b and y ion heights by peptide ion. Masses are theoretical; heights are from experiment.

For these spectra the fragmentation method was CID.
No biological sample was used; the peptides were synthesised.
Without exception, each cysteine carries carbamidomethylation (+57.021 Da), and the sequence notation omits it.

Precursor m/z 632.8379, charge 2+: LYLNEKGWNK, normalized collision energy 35
261.16	7	y2
277.15	32	b2
390.24	4	b3
438.22	6	y7^2+
447.24	6	y3
494.76	100	y8^2+
502.76	3	b8^2+
504.28	47	b4
559.79	6	b9^2+
576.30	56	y9^2+
761.39	20	y6
818.44	4	b7
875.44	58	y7
988.52	65	y8
1004.52	13	b8
1118.56	12	b9
1151.58	2	y9

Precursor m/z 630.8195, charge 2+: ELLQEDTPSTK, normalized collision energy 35
243.13	12	b2
248.16	2	y2
267.15	3	y5^2+
335.19	2	y3
356.22	9	b3
389.18	29	y7^2+
432.25	47	y4
453.21	13	y8^2+
484.28	49	b4
509.76	26	y9^2+
533.29	16	y5
566.30	14	y10^2+
613.32	100	b5
648.32	21	y6
728.35	7	b6
777.36	32	y7
829.39	9	b7
905.42	32	y8
926.45	2	b8
1013.48	2	b9
1018.51	6	y9
1114.53	5	b10
1131.59	3	y10

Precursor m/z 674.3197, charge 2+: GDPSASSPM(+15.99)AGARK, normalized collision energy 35
428.18	2	b5
496.25	1	y10^2+
515.21	2	b6
588.30	100	y12^2+
602.24	2	b7
746.40	5	y7
833.43	3	y8
920.46	4	y9

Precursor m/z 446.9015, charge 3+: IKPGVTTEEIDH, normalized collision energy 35
156.08	7	y1
242.19	25	b2
248.17	3	b5^2+
271.10	5	y2
298.69	4	b6^2+
321.64	3	y5^2+
349.22	4	b7^2+
372.16	17	y6^2+
384.19	12	y3
396.26	3	b4
413.74	13	b8^2+
422.69	16	y7^2+
478.26	7	b9^2+
495.33	7	b5
500.73	3	y9^2+
513.23	21	y4
534.80	1	b10^2+
549.26	100	y10^2+
592.31	4	b11^2+
596.38	7	b6
613.31	11	y11^2+
642.27	16	y5
697.42	3	b7
743.32	7	y6

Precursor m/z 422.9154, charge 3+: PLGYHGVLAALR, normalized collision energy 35
175.12	3	y1
211.14	12	b2
268.17	4	b3
272.18	5	y5^2+
284.65	26	b5^2+
288.20	4	y2
313.16	46	b6^2+
321.72	4	y6^2+
350.23	4	y7^2+
359.24	18	y3
362.69	82	b7^2+
430.28	39	y4
431.23	14	b4
454.75	6	b9^2+
490.27	4	b10^2+
500.29	5	y9^2+
528.80	100	y10^2+
543.36	77	y5
568.29	7	b5
585.34	86	y11^2+
625.31	9	b6
642.43	12	y6
699.45	24	y7
724.38	7	b7
837.46	1	b8

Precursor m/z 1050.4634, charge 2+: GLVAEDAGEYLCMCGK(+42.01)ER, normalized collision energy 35
304.16	2	y2
341.22	2	b4
470.26	1	b5
474.27	6	y3
531.29	20	y4
585.29	4	b6
656.33	6	b7
691.32	29	y5
713.35	4	b8
758.32	3	y12^2+
815.84	4	y13^2+
822.36	41	y6
842.39	17	b9
880.36	4	y14^2+
915.88	19	y15^2+
965.41	7	y16^2+
982.39	100	y7
1005.45	24	b10
1021.95	6	y17^2+
1095.47	51	y8
1118.54	37	b11
1258.54	69	y9
1278.57	19	b12
1387.58	16	y10
1409.61	12	b13
1444.60	42	y11
1515.64	16	y12
1569.64	14	b14
1626.66	3	b15
1630.67	17	y13
1759.71	4	y14
1796.77	9	b16
1830.75	3	y15
1925.81	7	b17

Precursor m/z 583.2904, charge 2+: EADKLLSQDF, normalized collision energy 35
166.09	2	y1
281.11	20	y2
409.17	10	y3
425.74	5	y7^2+
444.21	6	b4
483.25	3	y8^2+
496.20	100	y4
500.75	9	b9^2+
557.29	10	b5
609.29	16	y5
670.38	58	b6
722.37	8	y6
757.41	7	b7
850.47	6	y7
885.47	15	b8
965.49	6	y8
1000.49	9	b9

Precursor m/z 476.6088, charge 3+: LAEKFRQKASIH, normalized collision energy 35
156.08	13	y1
178.60	2	y3^2+
185.13	9	b2
269.16	2	y2
314.17	2	b3
356.19	2	y3
373.22	6	b6^2+
420.25	4	y7^2+
427.23	10	y4
437.25	5	b7^2+
442.27	4	b4
493.78	21	y8^2+
501.30	7	b8^2+
536.82	5	b9^2+
555.32	3	y5
557.83	36	y9^2+
580.33	15	b10^2+
589.33	7	b5
622.35	100	y10^2+
636.87	87	b11^2+
657.87	60	y11^2+
683.38	1	y6
1159.66	2	b10

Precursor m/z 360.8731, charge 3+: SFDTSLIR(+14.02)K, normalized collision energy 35
215.66	1	y3^2+
235.11	64	b2
272.20	2	y4^2+
315.72	9	y5^2+
317.23	3	y2
350.13	6	b3
366.24	44	y6^2+
423.76	100	y7^2+
430.31	8	y3
497.29	99	y8^2+
543.40	4	y4
630.43	5	y5

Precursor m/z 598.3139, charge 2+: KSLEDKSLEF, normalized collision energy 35
216.13	4	b2
295.13	7	y2
312.17	2	y5^2+
329.22	5	b3
394.71	4	b7^2+
408.21	3	y3
434.21	2	y7^2+
451.25	6	b8^2+
458.26	28	b4
495.24	2	y4
515.77	100	b9^2+
573.29	45	b5
623.34	22	y5
701.38	23	b6
738.37	30	y6
788.41	7	b7
867.41	18	y7
901.50	46	b8
980.49	26	y8
1030.54	11	b9
1067.53	80	y9

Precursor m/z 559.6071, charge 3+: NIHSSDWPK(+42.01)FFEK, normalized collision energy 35
276.16	2	y2
285.65	1	y4^2+
419.23	100	y6^2+
420.69	30	b7^2+
423.22	3	y3
469.21	8	b8^2+
512.27	14	y7^2+
539.26	1	b5
554.26	6	b9^2+
570.29	9	y4
613.30	2	y9^2+
627.80	2	b10^2+
654.28	13	b6
701.33	6	b11^2+
725.34	3	y11^2+
740.40	10	y5
765.85	15	b12^2+
837.45	38	y6
840.36	33	b7

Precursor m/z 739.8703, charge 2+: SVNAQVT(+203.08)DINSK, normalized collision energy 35
234.14	9	y2
301.15	20	b3
348.19	48	y3
372.19	34	b4
461.27	20	y4
500.25	27	b5
554.28	2	y8^2+
576.30	52	y5
599.31	75	b6
646.82	30	y10^2+
880.43	100	y6
903.44	2	b7
979.49	53	y7
1018.47	2	b8
1107.55	31	y8
1131.55	3	b9
1178.59	12	y9
1245.60	4	b10
1292.63	5	y10